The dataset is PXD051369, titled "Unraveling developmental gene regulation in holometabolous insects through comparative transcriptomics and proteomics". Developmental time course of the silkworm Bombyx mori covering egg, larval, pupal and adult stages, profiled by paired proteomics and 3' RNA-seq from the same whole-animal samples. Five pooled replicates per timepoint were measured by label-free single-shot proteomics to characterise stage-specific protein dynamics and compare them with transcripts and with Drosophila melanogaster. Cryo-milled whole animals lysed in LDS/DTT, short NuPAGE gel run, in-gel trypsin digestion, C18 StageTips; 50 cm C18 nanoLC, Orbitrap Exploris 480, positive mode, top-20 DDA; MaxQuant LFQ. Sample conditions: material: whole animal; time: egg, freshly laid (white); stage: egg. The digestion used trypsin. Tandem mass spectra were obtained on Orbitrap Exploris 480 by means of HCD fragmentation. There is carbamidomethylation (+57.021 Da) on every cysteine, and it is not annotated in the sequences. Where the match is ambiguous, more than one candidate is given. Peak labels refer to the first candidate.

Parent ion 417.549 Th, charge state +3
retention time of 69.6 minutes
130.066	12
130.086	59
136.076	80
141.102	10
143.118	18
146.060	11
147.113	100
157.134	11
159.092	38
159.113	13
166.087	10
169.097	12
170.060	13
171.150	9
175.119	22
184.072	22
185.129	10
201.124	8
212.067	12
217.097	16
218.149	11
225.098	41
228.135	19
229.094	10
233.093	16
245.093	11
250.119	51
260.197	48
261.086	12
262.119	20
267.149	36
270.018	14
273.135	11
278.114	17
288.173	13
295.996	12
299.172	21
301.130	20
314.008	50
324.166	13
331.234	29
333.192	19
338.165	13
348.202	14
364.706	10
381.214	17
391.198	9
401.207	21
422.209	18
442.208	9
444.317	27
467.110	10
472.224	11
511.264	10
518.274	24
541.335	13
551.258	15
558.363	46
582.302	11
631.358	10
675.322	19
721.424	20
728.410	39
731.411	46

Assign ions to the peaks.
y(1) 147.113
y(2) 218.149
y(3) 381.214
y(4) 518.274
y(5) 631.358
y(6) 728.410
y(6)²⁺ 364.706
y(1)-NH3 130.086
y(2)-NH3 201.124
a(2) 267.149
internal-PLH 348.202
internal-PLHY 511.264
internal-PLHYA 582.302
imm(Y) 136.076

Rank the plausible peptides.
{"FFNNPLHYAK": "98%"}
Probable second peptide in the scan: NYNLALK [z=2] - y(2) 260.197, b(2) 278.114, y(3) 331.234, y(4) 444.317, y(5) 558.363, y(6) 721.424